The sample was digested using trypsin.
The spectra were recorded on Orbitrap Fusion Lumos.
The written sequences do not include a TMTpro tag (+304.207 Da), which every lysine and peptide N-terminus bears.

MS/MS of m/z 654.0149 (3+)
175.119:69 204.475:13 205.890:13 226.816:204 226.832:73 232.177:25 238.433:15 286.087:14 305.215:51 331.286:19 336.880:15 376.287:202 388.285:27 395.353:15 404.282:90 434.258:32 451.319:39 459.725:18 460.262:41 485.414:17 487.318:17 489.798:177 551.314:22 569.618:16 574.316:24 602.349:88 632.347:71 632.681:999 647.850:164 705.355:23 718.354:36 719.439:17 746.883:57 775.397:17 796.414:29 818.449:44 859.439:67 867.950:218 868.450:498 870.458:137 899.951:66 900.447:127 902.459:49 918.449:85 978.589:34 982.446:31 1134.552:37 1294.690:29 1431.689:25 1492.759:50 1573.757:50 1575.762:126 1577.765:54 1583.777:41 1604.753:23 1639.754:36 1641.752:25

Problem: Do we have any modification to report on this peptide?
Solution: Yes, the peptide carries oxidation on M2.

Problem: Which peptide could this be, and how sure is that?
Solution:
1. VM(+15.99)DSNDLEKER - firm, 99%

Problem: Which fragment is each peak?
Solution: 632.68 prec-CH4SO+++, 376.29 a1, 489.80 y5++, 647.85 y8++, 404.28 b1, 602.35 b3-CH4SO, 918.45 b6-CH4SO, 175.12 y1, 305.22 cleaved tag, 1492.76 y10-CH4SO, 978.59 y5, 982.45 b6, 1294.69 y8, 551.31 b2, 487.32 b2-CH4SO, 719.44 y3-NH3

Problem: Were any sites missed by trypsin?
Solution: 1, namely after K9.

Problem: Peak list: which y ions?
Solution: y1, y5 and y8.

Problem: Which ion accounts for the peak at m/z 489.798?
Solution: mz=489.798; ion=y5++; description=the last 5 residues (LEKER), charge 2+